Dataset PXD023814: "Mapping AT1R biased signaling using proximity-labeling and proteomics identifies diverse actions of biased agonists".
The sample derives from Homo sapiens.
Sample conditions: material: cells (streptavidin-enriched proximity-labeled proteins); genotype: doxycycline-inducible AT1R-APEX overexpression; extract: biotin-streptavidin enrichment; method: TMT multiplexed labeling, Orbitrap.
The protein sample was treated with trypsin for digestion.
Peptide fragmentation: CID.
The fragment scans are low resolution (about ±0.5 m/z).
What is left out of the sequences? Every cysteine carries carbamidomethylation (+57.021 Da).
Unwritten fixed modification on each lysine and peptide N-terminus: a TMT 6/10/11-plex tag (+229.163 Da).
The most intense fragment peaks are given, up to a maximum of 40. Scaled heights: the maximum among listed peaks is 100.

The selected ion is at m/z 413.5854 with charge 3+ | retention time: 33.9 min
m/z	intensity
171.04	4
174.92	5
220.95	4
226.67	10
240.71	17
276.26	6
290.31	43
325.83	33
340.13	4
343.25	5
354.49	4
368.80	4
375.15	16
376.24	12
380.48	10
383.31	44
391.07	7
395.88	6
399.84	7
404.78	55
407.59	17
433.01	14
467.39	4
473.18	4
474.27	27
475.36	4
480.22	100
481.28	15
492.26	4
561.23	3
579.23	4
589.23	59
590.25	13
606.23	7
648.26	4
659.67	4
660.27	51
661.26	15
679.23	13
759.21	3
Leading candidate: LHVADVSLR, 99%
Mods: only the fixed ones
Calculated mass: 1237.7346 Da
Precursor error: -0.2 ppm
Share of listed intensity explained: 76%
Source protein: Acetyl-CoA carboxylase 1 (ACACA, Q13085)
Measured neutral mass: 1237.734 Da
Order taken from the database: S7-L8
Fragment assignments: y1 = 174.92, b2²⁺ = 240.71, b3²⁺ = 290.31, b4²⁺ = 325.83, b1 = 343.25, y3 = 375.15, y7²⁺ = 380.48, b5²⁺ = 383.31, parent-H2O³⁺ = 407.59, b6²⁺ = 433.01, y4 = 474.27, y4+i = 475.36, b2 = 480.22, b2+i = 481.28, b3-H2O = 561.23, b3 = 579.23, y5 = 589.23, y5+i = 590.25, y6 = 660.27, y6+i = 661.26, y7 = 759.21